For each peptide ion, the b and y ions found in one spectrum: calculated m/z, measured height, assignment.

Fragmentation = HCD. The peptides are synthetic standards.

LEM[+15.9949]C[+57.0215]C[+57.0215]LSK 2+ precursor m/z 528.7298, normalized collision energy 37
667.29;100 (y5)
234.14;94 (y2)
814.33;65 (y6)
507.26;61 (y4)
243.13;59 (b2)
147.11;42 (y1)
347.23;42 (y3)
943.37;38 (y7)
390.17;9 (b3)
407.67;7 (y6++)
334.15;4 (y5++)
710.23;4 (b5)
550.20;2 (b4)

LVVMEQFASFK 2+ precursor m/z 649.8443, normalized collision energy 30
1086.53;100 (y9)
213.16;75 (b2)
987.46;69 (y8)
856.42;48 (y7)
727.38;17 (y6)
312.23;16 (b3)
599.32;14 (y5)
381.21;13 (y3)
452.25;12 (y4)
1185.60;7 (y10)
494.23;5 (y8++)
147.11;4 (y1)
294.18;4 (y2)
543.77;3 (y9++)

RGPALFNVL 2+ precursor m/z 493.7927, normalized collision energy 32
756.42;100 (b7)
495.30;62 (b5)
642.37;31 (b6)
231.17;14 (y2)
132.10;13 (y1)
382.22;10 (b4)
855.48;10 (b8)
321.69;3 (b6++)
428.25;3 (b8++)